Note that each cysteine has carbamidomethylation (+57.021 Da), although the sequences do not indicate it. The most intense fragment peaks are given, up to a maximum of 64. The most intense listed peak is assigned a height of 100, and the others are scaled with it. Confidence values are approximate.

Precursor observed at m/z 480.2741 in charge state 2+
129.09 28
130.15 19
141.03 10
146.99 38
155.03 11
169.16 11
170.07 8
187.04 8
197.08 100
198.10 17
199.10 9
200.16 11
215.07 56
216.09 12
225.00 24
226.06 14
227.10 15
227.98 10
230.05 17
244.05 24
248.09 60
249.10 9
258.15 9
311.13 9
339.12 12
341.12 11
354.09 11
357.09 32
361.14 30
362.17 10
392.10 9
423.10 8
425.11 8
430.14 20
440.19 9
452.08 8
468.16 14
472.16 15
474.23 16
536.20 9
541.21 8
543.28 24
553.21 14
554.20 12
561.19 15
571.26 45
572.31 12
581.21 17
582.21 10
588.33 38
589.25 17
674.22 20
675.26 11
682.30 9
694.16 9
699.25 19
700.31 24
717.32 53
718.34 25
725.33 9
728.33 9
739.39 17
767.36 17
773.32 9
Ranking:
* ELENLLTK 99%
PTMs: none | Chemical formula: C42H74N10O15 | Monoisotopic mass: 958.5335 Da | Cleavages seen: 6 of 7 | Protein: Spermatogenesis-associated protein 20-like TRX domain-containing protein (Tery_0863, Q117Q5) | Location: 340-347 | Observed mass: 958.534 Da | Residues whose order the peaks leave open: E1-L2
Ion assignments: y2 = 248.09 | a2 = 215.07 | y6 = 717.32 | y5-NH3 or a5 = 571.26 | y1 = 146.99 | y5 = 588.33 | y3 = 361.14 | y6 13C = 718.34 | y6-NH3 = 700.31 | b2-H2O = 225.00 | y2-H2O = 230.05 | b5-H2O = 581.21 | y5 13C = 589.25 | y4 = 474.23 | b4-H2O = 468.16 | b3-H2O = 354.09 | y3 13C = 362.17

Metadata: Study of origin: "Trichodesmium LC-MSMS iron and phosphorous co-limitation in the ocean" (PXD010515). The sample derives from Trichodesmium erythraeum IMS101. The proteins had been digested by trypsin. The data come from Orbitrap Fusion. The fragment scans are low resolution (about ±0.5 m/z).